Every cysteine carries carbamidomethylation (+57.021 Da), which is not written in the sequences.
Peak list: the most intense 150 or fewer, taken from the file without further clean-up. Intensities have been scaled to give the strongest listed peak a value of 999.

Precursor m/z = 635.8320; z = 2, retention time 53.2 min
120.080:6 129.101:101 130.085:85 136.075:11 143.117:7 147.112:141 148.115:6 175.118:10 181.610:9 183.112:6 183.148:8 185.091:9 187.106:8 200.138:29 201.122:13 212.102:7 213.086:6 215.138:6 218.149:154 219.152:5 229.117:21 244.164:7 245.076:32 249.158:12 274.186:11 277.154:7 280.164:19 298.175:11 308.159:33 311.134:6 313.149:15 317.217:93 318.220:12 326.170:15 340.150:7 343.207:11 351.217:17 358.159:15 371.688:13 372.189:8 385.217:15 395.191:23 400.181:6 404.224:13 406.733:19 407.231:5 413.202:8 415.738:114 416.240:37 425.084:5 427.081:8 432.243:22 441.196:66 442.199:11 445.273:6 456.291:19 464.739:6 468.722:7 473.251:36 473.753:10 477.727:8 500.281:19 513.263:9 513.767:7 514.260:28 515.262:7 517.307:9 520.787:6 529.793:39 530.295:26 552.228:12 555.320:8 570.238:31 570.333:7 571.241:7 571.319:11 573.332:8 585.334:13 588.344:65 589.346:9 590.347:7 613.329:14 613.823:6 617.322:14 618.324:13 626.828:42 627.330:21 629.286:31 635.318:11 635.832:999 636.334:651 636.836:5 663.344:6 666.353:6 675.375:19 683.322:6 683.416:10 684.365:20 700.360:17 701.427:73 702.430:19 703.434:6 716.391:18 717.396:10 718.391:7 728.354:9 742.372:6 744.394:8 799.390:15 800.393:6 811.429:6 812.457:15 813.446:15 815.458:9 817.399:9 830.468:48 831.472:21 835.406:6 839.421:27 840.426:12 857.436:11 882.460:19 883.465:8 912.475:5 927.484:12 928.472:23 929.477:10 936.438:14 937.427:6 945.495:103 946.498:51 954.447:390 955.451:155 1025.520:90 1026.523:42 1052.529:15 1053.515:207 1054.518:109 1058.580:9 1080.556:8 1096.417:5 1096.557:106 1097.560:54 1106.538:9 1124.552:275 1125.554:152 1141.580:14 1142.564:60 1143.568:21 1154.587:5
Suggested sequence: (-17.03)-QTLDELRDVAK
Estimated confidence: almost certain
Chemical formula: C54H91N15O20
Precursor mass error: -5.5 ppm
Matched intensity: 87%
Protein match: S1 RNA-binding domain-containing protein 1 (Srbd1, Q497V5)
Organism: Mus musculus
Observed mass: 1269.649 Da
Assigned peaks: 129.101 is y1-H2O; 130.085 is y1-NH3; 147.112 is y1; 148.115 is y1 iso1; 185.091 is a2; 200.138 is y2-H2O; 201.122 is y2-NH3; 213.086 is b2; 215.138 is int TL; 218.149 is y2; 219.152 is y2 iso1; 229.117 is int LD; 245.076 is int DE; 298.175 is a3; 308.159 is b3-H2O; 317.217 is y3; 318.220 is y3 iso1; 326.170 is b3; 340.150 is int LDE-H2O; 351.217 is y6++; 358.159 is int LDE; 385.217 is int LRD; 406.733 is y7-H2O++; 407.231 is y7-H2O++ iso1; 413.202 is a4; 415.738 is y7++; 416.240 is y7++ iso1; 432.243 is y4; 441.196 is b4; 442.199 is b4 iso1; 464.739 is y8-NH3++; 468.722 is b8-H2O++; 473.251 is y8++; 473.753 is y8++ iso1; 477.727 is b8++; 514.260 is int DELR; 515.262 is int DELR iso1; 520.787 is y9-H2O++; 529.793 is y9++; 530.295 is y9++ iso1; 552.228 is b5-H2O; 570.238 is b5; 570.333 is y5-H2O; 571.241 is b5 iso1; 571.319 is y5-NH3; 588.344 is y5; 589.346 is y5 iso1; 590.347 is y5 iso2; 626.828 is precursor-H2O++; 627.330 is precursor-H2O++ iso1; 635.832 is precursor++; 636.334 is precursor++ iso1; 636.836 is precursor++ iso2; 683.322 is b6; 683.416 is y6-H2O; 701.427 is y6; 702.430 is y6 iso1; 703.434 is y6 iso2; 811.429 is a7; 812.457 is y7-H2O; 813.446 is y7-NH3; 830.468 is y7; 831.472 is y7 iso1; 839.421 is b7; 840.426 is b7 iso1; 927.484 is y8-H2O; 928.472 is y8-NH3; 929.477 is y8-NH3 iso1; 936.438 is b8-H2O; 937.427 is b8-NH3; 945.495 is y8; 946.498 is y8 iso1; 954.447 is b8; 955.451 is b8 iso1; 1025.520 is a9; 1026.523 is a9 iso1; 1053.515 is b9; 1054.518 is b9 iso1; 1058.580 is y9; 1096.557 is a10; 1097.560 is a10 iso1; 1106.538 is b10-H2O; 1124.552 is b10; 1125.554 is b10 iso1

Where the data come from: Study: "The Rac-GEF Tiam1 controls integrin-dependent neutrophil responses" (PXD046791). The origin of the sample is Mus musculus. Experimental condition: material: neutrophils; treatment: fMLP; bait GST-Rac1-G15A; extract: GST-Rac1-G15A pull-down, high-pH reversed-phase fractions. The enzyme used for digestion was trypsin. Instrument used: Orbitrap Fusion Lumos. Fragmentation used: HCD.